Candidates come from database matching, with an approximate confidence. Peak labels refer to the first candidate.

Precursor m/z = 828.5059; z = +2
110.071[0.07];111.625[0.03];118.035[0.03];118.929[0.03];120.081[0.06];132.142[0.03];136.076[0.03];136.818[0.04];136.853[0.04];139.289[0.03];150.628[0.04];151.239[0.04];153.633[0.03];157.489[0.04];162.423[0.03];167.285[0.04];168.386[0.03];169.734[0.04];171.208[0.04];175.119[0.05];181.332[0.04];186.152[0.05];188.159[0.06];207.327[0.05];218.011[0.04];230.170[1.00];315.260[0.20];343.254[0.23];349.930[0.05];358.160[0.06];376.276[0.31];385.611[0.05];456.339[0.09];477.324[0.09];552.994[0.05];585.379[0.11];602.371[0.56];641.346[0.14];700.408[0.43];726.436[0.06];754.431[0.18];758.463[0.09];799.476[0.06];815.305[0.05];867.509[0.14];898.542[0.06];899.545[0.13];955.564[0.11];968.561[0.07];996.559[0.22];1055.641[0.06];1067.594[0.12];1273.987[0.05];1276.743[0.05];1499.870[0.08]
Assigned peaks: 376.276 is y1 +K[TMT6plex] | 602.371 is y3 +PE | 758.463 is y5 +GV | 343.254 is b1 +[TMT6plex]-I | 456.339 is b2 +L | 585.379 is b3 +E | 700.408 is b4 +D | 799.476 is b5 +V | 898.542 is b6 +V | 955.564 is b7 +G | 315.260 is a1 | 358.160 is int(LED) | 230.170 is cleaved tag
Top hit: [TMT6plex]-ILEDVVGVPEK[TMT6plex]
P(correct): 99%
Modifications: a TMT 6/10/11-plex tag on the N-terminus and a TMT 6/10/11-plex tag on K11
Mass error: +3.7 ppm
Cleavages seen: 9 of 10
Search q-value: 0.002
Stretches of unproven order: P9-E10

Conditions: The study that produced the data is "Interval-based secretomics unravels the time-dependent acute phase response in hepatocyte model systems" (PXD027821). Derived from Homo sapiens. Sample details: material: secretome (cell culture supernatant). Proteins were proteolysed with trypsin. The mass spectrometer was Q Exactive.